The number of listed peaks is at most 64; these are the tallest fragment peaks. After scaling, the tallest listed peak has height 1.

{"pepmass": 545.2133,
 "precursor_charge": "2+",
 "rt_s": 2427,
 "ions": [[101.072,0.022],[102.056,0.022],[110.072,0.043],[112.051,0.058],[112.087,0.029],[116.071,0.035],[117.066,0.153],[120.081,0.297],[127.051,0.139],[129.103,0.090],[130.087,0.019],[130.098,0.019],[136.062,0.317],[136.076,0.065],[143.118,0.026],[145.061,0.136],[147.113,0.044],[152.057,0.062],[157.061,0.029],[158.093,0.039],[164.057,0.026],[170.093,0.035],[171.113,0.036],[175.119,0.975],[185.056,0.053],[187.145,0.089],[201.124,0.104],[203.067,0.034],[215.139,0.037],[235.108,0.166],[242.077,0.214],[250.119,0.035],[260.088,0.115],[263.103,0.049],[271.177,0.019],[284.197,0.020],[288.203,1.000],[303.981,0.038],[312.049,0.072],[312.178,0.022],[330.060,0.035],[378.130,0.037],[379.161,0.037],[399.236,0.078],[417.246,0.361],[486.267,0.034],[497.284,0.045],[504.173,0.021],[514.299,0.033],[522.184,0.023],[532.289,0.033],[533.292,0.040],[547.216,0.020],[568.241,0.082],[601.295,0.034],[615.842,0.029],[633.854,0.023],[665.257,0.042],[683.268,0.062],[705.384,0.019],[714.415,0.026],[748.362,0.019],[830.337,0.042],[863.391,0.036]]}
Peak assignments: 175.119 y1 +R, 288.203 y2 +L, 417.246 y3 +E, 568.241 y4 +C[Trioxidation], 683.268 y5 +D, 830.337 y6 +F, 145.061 b2 +GS, 260.088 b3 +D, 522.184 b5 +FD, 158.093 y1-NH3, 271.177 y2-NH3, 399.236 y3-H2O, 665.257 y5-H2O, 127.051 b2-H2O, 242.077 b3-H2O, 504.173 b5-H2O, 117.066 a2, 185.056 int(SD-H2O), 203.067 int(SD), 235.108 int(DF-CO), 263.103 int(DF), 378.130 int(DFD), 102.056 immonium E, 112.087 immonium R-NH3, 120.081 immonium F
Best match: GSDFDC[Trioxidation]ELR
Reliability: probable, 90%
Alternative assignments: none close
Mods: trioxidation on C6
Chemical formula: C42H64N12O20S
Share of listed intensity explained: 70%
From protein: Heterogeneous nuclear ribonucleoprotein K (Hnrnpk, P61979)

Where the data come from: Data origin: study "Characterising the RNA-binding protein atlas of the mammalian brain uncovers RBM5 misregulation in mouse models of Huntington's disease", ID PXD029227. Species sampled: Mus musculus. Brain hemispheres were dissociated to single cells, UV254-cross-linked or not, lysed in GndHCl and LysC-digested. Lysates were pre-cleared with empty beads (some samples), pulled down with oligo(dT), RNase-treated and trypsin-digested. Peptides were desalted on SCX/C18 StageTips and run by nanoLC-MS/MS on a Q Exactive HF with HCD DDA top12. Sample details: material: brain hemisphere dissociated cells; genotype: wild type (R6/2 littermate); treatment: UV cross-linked (254 nm); extract: oligo(dT) pull-down of RNA-bound peptides; method: Q Exactive HF, C18 nanoLC, DDA. The digesting enzyme was trypsin. Fragmentation by HCD.